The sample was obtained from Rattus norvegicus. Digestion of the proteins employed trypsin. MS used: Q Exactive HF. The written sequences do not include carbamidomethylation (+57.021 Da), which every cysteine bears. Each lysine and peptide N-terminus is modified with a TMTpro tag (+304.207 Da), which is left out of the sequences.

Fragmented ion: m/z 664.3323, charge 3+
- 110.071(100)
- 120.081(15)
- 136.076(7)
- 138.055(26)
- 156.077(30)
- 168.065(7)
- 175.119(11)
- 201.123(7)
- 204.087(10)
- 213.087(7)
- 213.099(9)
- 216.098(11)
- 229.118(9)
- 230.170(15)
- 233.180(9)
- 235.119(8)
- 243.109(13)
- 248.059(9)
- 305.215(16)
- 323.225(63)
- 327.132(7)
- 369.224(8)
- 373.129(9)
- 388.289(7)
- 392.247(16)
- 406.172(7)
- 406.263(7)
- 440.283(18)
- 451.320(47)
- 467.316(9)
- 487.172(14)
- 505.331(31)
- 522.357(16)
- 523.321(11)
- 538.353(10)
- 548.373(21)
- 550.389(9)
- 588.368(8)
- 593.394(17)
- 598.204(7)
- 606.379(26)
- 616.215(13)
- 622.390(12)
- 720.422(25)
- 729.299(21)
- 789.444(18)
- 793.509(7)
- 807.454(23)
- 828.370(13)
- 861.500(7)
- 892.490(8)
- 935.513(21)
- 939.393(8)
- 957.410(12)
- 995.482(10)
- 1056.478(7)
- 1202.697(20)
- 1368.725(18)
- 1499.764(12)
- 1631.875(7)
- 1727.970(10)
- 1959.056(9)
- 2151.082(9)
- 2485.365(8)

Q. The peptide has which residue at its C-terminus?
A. H (histidine).

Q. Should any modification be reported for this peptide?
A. No, none.

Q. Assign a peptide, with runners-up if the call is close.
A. SITNSQVEVLENCGH [0.99]

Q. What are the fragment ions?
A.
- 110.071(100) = H immonium
- 120.081(15) = unknown
- 136.076(7) = unknown
- 138.055(26) = unknown
- 156.077(30) = y1
- 168.065(7) = unknown
- 175.119(11) = unknown
- 201.123(7) = int. VE-CO
- 204.087(10) = unknown
- 213.087(7) = unknown
- 213.099(9) = y2
- 216.098(11) = int. TN
- 229.118(9) = int. VE
- 230.170(15) = unknown
- 233.180(9) = unknown
- 235.119(8) = unknown
- 243.109(13) = unknown
- 248.059(9) = unknown
- 305.215(16) = cleaved tag
- 323.225(63) = unknown
- 327.132(7) = unknown
- 369.224(8) = unknown
- 373.129(9) = y3
- 388.289(7) = unknown
- 392.247(16) = b1
- 406.172(7) = y7-NH3++
- 406.263(7) = unknown
- 440.283(18) = unknown
- 451.320(47) = unknown
- 467.316(9) = unknown
- 487.172(14) = y4
- 505.331(31) = b2
- 522.357(16) = unknown
- 523.321(11) = unknown
- 538.353(10) = unknown
- 548.373(21) = unknown
- 550.389(9) = unknown
- 588.368(8) = b3-H2O
- 593.394(17) = unknown
- 598.204(7) = y5-H2O
- 606.379(26) = b3
- 616.215(13) = y5
- 622.390(12) = unknown
- 720.422(25) = b4
- 729.299(21) = y6
- 789.444(18) = b5-H2O
- 793.509(7) = unknown
- 807.454(23) = b5
- 828.370(13) = y7
- 861.500(7) = unknown
- 892.490(8) = unknown
- 935.513(21) = b6
- 939.393(8) = y8-H2O
- 957.410(12) = y8
- 995.482(10) = unknown
- 1056.478(7) = y9
- 1202.697(20) = unknown
- 1368.725(18) = unknown
- 1499.764(12) = unknown
- 1631.875(7) = unknown
- 1727.970(10) = unknown
- 1959.056(9) = unknown
- 2151.082(9) = unknown
- 2485.365(8) = unknown

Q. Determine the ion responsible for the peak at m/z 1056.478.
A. m/z 1056.478 = y9; the last 9 residues (VEVLENCGH), charge 1+.

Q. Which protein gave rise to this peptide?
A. Monoacylglycerol lipase ABHD6 (Abhd6, Q5XI64), residues 292 to 306.

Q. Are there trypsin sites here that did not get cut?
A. No site was missed.